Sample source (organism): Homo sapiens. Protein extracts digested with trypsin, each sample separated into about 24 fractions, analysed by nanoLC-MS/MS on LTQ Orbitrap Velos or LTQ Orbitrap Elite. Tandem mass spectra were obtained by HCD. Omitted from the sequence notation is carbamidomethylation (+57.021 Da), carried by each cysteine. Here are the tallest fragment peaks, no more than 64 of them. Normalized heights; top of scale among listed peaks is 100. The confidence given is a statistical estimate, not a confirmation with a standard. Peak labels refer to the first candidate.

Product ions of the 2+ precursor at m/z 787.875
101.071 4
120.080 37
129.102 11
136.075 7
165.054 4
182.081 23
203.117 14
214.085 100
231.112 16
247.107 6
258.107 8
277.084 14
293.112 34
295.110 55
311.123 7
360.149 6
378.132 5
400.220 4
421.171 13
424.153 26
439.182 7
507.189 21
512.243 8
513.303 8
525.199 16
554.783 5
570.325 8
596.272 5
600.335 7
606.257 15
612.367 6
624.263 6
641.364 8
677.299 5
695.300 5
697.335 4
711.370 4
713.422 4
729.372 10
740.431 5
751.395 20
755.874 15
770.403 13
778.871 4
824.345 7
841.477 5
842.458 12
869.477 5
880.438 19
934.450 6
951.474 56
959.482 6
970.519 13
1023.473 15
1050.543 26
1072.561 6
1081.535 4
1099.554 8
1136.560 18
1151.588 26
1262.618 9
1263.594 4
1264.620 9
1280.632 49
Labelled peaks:
- 951.474: y8
- 295.110: b2
- 1280.632: y11
- 120.080: imm F
- 293.112: y2-H2O
- 424.153: b3
- 1151.588: y10
- 1050.543: y9
- 182.081: y1
- 507.189: b4-H2O
- 751.395: y6
- 880.438: y7
- 1136.560: b10
- 525.199: b4
- 231.112: b2-CH4SO
- 606.257: b5-H2O
- 1023.473: b9
- 755.874: p-CH4SO++
- 277.084: int(M[Oxidation]E)
- 421.171: y3-H2O
- 1262.618: y11-H2O
- 1264.620: b11
- 258.107: int(QE)
- 512.243: b9++
- 439.182: y3
- 136.075: imm Y
- 311.123: y2
- 824.345: b7
- 1072.561: b10-CH4SO
- 624.263: b5
- 959.482: b9-CH4SO
- 695.300: b6
- 677.299: b6-H2O
- 596.272: a5
- 378.132: int(M[Oxidation]ET)
- 778.871: p-H2O++
- 697.335: b12++
- 101.071: imm Q
- 400.220: int(AEKA)
Matches:
* FM[Oxidation]ETVAEKALQEY [0.99]
Chemical formula: C70H107N15O24S
Theoretical neutral mass: 1573.7334 Da
Matched intensity: 70%
Taxon: Homo sapiens
Measured neutral mass: 1573.735 Da
Order not shown by the fragments: F1-M2, K8-A9